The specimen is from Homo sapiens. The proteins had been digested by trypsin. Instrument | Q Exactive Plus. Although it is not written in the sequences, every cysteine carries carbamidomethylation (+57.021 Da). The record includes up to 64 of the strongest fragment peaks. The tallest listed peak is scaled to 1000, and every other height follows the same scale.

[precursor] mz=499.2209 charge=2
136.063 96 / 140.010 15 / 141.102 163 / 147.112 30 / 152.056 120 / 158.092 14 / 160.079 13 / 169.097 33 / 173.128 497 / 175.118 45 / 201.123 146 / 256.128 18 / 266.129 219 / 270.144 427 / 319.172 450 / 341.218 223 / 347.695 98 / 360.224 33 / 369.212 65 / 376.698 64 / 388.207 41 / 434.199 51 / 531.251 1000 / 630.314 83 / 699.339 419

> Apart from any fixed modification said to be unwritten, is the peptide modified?
Yes, it carries phosphorylation on S3.

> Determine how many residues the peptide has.
The peptide is 9 residues long.

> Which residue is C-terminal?
R, arginine.

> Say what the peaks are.
175.12 = y1, 319.17 = y3, 434.20 = y4, 531.25 = y5, 266.13 = y5^2+, 630.31 = y6, 201.12 = b2, 158.09 = y1-NH3, 699.34 = y7-H3PO4, 270.14 = b3-H3PO4, 369.21 = b4-H3PO4, 173.13 = a2

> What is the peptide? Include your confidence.
#1 SLS(ph)VPDSGR (0.99)